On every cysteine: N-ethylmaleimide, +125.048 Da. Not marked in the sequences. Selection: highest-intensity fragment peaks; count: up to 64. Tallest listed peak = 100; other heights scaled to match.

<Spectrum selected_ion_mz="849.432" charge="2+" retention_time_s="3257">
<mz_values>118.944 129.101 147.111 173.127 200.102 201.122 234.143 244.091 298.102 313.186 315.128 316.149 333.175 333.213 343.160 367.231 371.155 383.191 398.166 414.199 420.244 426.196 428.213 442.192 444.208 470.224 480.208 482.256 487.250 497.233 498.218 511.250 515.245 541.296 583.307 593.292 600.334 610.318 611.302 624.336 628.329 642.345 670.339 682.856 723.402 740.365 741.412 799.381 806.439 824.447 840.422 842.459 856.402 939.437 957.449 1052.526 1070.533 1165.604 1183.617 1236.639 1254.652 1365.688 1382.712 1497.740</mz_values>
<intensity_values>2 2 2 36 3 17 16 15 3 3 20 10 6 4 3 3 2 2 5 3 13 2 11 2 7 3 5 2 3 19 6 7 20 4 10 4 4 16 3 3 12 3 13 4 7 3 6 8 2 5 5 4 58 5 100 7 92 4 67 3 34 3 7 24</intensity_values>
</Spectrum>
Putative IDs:
1) TVDQALLTGESYSVSK - 0.99
Mods: none; Chemical formula: C73H120N18O28; Calculated mass: 1696.8519 Da; Share of listed intensity explained: 93%; Cleavages seen: 14 of 15; Peptide ends: one end was not made by the enzyme
Fragment assignments:
129.10,y1-H2O
147.11,y1
173.13,a2
200.10,internal QA
201.12,b2
234.14,y2
244.09,internal DQ
313.19,internal QAL
315.13,internal DQA
316.15,b3
333.21,y3
343.16,internal VDQ
414.20,internal VDQA
420.24,y4
426.20,b4-H2O
428.21,internal DQAL
444.21,b4
470.22,y9-H2O^2
487.25,a5
497.23,b5-H2O
498.22,b5-NH3
515.25,b5
583.31,y5
600.33,a6
610.32,b6-H2O
611.30,b6-NH3
628.33,b6
670.34,y6
682.86,y13-H2O^2
723.40,b7-H2O
740.37,y14-H2O^2
741.41,b7
799.38,y7
824.45,b8-H2O
840.42,p-H2O^2
842.46,b8
856.40,y8
939.44,y9-H2O
957.45,y9
1052.53,y10-H2O
1070.53,y10
1165.60,y11-H2O
1183.62,y11
1236.64,y12-H2O
1254.65,y12
1365.69,y13-NH3
1382.71,y13
1497.74,y14

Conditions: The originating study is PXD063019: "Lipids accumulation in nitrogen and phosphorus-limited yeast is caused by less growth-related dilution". The study's record names Yarrowia lipolytica and Rhodotorula toruloides. Conditions of this sample: strain: IFO0880; material: cells; method: label-free data-dependent acquisition, Orbitrap Fusion Lumos. The digestion used trypsin. Fragmentation: HCD.